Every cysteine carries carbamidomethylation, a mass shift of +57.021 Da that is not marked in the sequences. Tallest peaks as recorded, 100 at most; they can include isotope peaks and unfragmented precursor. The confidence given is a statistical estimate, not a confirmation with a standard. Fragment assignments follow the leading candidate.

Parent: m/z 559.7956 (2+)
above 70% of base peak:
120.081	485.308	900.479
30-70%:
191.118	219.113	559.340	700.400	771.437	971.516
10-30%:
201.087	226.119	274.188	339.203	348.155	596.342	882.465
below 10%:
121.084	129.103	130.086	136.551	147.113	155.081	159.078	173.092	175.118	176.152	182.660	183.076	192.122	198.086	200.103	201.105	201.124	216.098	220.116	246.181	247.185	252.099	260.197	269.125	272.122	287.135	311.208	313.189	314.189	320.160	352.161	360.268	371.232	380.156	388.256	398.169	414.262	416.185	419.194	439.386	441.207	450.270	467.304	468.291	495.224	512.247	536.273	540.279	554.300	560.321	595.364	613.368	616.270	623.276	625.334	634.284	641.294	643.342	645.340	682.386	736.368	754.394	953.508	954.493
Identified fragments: y1 +K 147.113; y2 +I 260.197; y3 +Q 388.256; y4 +P 485.308; y5 +Q 613.368; y6 +S 700.400; y7 +A 771.437; y8 +E 900.479; y9 +A 971.516; b2 +FA 219.113; b3 +E 348.155; b4 +A 419.194; b6 +SQ 634.284; y1-H2O 129.103; y1-NH3 130.086; y3-NH3 371.232; y5-NH3 596.342; y6-H2O 682.386; y8-H2O 882.465; y9-H2O 953.508; y9-NH3 954.493; b6-H2O 616.270; a2 191.118; a3 320.160; AS internal 159.078; AE-CO internal 173.092; AE-H2O internal 183.076; SQ-H2O internal 198.086; AE internal 201.087; SQ internal 216.098; QP internal 226.119; ASQ-H2O internal 269.125; AEA internal 272.122; ASQ internal 287.135; PQI internal 339.203; SQPQ internal 441.207; imm. F 120.081; imm. F 13C 121.084; a2 13C 192.122; b2 13C 220.116
Top candidate: FAEASQPQIK (0.99)
Mods: none; Elemental formula: C50H79N13O16; Bond coverage: 9 of 9; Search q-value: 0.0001; Source protein: Uncharacterized protein C19orf47 (LOC113496672, A0A7E5VU20); Residues: 159-168; Precursor neutral mass: 1117.577 Da; Residues the ladder does not order: none

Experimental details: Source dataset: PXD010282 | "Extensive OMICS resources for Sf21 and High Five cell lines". The study's record names Spodoptera frugiperda and Trichoplusia ni. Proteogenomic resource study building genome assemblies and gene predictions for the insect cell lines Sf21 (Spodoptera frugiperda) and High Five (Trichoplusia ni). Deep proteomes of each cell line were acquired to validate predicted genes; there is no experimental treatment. The sample: strain: High Five; material: cells; extract: tryptic peptides, high pH reversed-phase prefractionated; method: MaxQuant Andromeda peak list, HCD FTMS. Enzyme used for proteolysis: trypsin. Where isotope peaks gave a fragment's charge, it was converted to its singly charged m/z.